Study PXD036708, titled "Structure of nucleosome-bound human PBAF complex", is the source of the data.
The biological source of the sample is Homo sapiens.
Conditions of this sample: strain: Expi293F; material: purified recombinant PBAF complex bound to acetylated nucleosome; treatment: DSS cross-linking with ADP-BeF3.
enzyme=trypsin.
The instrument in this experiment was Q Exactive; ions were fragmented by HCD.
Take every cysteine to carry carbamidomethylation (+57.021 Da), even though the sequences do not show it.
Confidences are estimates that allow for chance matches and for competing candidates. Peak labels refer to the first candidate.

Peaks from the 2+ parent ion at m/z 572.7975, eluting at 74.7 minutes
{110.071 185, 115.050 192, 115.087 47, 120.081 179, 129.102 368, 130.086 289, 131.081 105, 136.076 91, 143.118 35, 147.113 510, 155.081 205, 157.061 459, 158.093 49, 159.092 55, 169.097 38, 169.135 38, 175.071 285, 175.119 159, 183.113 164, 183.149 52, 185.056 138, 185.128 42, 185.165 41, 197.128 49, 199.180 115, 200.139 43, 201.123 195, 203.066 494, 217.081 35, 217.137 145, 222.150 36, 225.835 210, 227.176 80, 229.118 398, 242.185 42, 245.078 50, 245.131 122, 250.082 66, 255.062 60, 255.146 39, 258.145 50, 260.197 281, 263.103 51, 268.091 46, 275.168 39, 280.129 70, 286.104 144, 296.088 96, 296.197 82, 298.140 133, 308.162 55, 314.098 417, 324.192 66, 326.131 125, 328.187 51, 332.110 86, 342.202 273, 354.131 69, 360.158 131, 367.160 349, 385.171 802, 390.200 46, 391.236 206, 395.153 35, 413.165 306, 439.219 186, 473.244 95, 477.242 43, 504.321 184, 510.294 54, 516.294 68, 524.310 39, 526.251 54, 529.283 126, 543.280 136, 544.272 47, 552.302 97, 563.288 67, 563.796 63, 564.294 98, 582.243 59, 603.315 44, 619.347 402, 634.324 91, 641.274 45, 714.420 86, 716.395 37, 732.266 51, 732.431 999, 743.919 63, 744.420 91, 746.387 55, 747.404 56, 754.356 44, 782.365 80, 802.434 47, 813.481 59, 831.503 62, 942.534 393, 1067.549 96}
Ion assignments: [(129.10, "y1-H2O"), (130.09, "y1-NH3"), (147.11, "y1"), (175.07, "a2"), (185.06, "b2-H2O"), (201.12, "int(ID-CO)"), (203.07, "b2"), (217.14, "int(LM-CO)"), (229.12, "int(ID)"), (242.19, "y2-H2O"), (245.13, "int(LM)"), (260.20, "y2"), (286.10, "a3"), (296.09, "b3-H2O"), (314.10, "b3"), (324.19, "int(E(-18.01)VI)"), (326.13, "int(DE(-18.01)V)"), (328.19, "int(VID)"), (342.20, "int(IDL)"), (360.16, "int(DLM)"), (385.17, "a4"), (391.24, "y3"), (395.15, "b4-H2O"), (413.17, "b4"), (439.22, "int(DE(-18.01)VI)"), (473.24, "int(IDLM)"), (504.32, "y4"), (526.25, "b5"), (529.28, "y9++"), (563.80, "precursor-H2O++"), (619.35, "y5"), (641.27, "b6"), (714.42, "y6-H2O"), (732.43, "y6"), (754.36, "b7"), (831.50, "y7"), (942.53, "y8")]
Interpretation: SDE(-18.01)VIDLMIK (85%)
Mods: dehydration on E3
Monoisotopic mass: 1143.5846 Da
Matched intensity: 61%
Protein match: PHD finger protein 10 (PHF10, Q8WUB8)
Protein's organism: Homo sapiens
Measured neutral mass: 1143.580 Da
Order not fixed by the main ion series: none